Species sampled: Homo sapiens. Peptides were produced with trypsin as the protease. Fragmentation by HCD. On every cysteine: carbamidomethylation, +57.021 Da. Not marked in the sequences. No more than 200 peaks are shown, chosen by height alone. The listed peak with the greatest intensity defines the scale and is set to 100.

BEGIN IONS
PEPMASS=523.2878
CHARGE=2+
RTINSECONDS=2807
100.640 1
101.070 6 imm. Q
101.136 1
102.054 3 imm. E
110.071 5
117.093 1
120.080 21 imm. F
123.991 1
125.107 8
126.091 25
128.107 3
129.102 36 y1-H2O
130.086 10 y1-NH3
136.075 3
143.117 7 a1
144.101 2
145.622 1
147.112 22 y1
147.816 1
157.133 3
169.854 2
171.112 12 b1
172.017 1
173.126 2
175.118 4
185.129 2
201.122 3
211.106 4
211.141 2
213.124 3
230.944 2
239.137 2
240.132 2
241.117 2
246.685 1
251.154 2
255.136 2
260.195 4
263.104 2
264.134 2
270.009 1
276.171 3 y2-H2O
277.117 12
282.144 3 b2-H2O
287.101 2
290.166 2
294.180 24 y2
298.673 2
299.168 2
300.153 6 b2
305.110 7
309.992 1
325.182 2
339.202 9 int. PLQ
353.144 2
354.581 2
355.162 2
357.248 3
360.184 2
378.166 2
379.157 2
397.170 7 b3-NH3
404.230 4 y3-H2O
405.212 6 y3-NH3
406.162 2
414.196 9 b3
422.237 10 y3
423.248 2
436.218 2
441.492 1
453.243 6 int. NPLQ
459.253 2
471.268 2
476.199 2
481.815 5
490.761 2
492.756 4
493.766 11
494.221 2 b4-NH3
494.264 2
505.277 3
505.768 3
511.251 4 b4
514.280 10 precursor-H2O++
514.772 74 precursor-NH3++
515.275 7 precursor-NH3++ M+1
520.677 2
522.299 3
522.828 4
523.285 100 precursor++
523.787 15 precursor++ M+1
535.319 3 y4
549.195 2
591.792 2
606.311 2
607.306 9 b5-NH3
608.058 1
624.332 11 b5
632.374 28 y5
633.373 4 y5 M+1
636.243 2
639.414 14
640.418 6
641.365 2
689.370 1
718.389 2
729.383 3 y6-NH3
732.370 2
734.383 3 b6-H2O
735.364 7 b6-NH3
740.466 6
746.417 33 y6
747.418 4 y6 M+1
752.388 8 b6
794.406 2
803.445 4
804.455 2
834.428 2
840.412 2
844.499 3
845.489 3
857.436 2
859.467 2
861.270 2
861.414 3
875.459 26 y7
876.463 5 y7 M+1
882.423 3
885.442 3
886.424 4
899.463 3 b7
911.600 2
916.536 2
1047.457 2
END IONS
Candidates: {"[+42.0106]-KENPLQFK": "99%"}
Modifications: acetylation on the N-terminus
Elemental formula: C48H76N12O14
Intensity explained: 67%
Bond coverage: 7 of 7
Neutral mass: 1044.561 Da
Stretches of unproven order: none